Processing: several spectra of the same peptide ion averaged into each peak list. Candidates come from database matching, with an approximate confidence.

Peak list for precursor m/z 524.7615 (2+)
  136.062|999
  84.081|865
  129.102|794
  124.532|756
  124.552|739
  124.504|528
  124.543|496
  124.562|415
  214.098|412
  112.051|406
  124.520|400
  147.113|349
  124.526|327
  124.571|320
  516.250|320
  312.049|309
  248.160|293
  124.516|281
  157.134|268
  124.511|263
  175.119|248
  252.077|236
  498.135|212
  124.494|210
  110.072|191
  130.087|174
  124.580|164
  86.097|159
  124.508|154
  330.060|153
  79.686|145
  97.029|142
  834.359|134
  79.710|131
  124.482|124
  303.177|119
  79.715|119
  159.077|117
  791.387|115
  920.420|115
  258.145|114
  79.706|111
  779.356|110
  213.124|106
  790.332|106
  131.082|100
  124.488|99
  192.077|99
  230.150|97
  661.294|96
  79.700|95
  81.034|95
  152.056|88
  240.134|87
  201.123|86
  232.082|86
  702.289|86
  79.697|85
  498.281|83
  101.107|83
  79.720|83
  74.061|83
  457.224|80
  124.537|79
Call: KEDEEAVTK (confidence 0.90)
Modified residues: none | Molecular formula: C43H73N11O19 | Intensity explained: 24% | Organism: Escherichia coli | Order not shown by the fragments: D3-A6
Matched peaks:
74.061: imm(T)
84.081: imm(K-NH3)
101.107: a1
129.102: y1-H2O
130.087: y1-NH3
147.113: y1
201.123: y4-NH3^2
230.150: a2
240.134: b2-H2O
248.160: y2
258.145: b2
516.250: precursor-NH3^2
702.289: b6
920.420: y8

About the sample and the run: The sample derives from Escherichia coli. Fragmentation mode: HCD.